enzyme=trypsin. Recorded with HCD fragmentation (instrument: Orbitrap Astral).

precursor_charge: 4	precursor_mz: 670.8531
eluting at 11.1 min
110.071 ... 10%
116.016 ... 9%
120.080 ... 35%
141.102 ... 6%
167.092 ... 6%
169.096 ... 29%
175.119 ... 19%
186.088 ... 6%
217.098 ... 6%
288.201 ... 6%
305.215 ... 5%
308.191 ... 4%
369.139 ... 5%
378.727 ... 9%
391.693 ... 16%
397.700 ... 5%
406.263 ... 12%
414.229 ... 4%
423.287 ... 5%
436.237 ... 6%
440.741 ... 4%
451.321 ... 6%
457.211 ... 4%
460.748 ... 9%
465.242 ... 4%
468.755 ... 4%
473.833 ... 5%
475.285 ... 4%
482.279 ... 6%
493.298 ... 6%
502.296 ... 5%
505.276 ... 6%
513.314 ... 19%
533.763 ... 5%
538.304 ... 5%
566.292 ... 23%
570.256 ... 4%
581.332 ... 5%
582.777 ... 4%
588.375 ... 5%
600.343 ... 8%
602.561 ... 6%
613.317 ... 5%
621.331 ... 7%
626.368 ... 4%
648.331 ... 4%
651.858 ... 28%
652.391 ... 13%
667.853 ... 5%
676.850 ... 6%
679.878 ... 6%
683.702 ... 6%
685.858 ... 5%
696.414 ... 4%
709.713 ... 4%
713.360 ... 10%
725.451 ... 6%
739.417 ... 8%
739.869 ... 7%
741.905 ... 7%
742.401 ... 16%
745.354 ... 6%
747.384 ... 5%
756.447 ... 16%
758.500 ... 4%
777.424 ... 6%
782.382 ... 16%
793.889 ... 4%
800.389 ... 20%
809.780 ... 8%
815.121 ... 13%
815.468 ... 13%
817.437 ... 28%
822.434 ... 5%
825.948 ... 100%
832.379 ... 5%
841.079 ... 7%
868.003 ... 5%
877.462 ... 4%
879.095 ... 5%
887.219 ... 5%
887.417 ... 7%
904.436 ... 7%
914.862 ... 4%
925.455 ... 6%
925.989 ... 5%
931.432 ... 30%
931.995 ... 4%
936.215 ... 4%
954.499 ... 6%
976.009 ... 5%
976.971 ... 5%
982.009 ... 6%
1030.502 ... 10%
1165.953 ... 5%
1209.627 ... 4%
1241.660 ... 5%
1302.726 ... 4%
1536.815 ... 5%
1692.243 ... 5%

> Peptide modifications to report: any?
Yes: a TMTpro tag on the N-terminus and carbamidomethylation on C2.

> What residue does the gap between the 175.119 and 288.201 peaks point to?
The two peaks differ by 113.082; this matches leucine or isoleucine (L/I), residue mass 113.084.

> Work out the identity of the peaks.
y1 (175.12); y2 (288.20); y4 (513.31); y6 (756.45); y6²⁺ (378.73); y7²⁺ (436.24); y10 (1241.66); y10²⁺ (621.33); y12²⁺ (741.91); y13²⁺ (777.42); y14²⁺ (825.95); b1 (406.26); b2 (566.29); b3 (713.36); b4 (800.39); b5 (931.43); b6 (1030.50); y5-NH3 (652.39); y6-NH3 (739.42); y11-NH3²⁺ (676.85); y13-NH3 (1536.82); y14-NH3²⁺ (817.44); y16-H2O²⁺ (932.00); y17-NH3²⁺ (976.01); b4-H2O (782.38); internal PA-CO (141.10); internal PA (169.10); immonium F (120.08); whole tag (305.22)

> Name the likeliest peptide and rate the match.
[TMTpro]-TC[Carbamidomethyl]FSMVPALQQELDSRPQLR
Match probability: 99%

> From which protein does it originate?
Isochorismatase domain-containing protein 2 (ISOC2, Q96AB3), residues 83 to 102.

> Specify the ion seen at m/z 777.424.
The ion at m/z 777.424 is y13²⁺, corresponding to the last 13 residues (ALQQELDSRPQLR), charge 2+.

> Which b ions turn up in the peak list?
b1, b2, b3, b4, b5 and b6.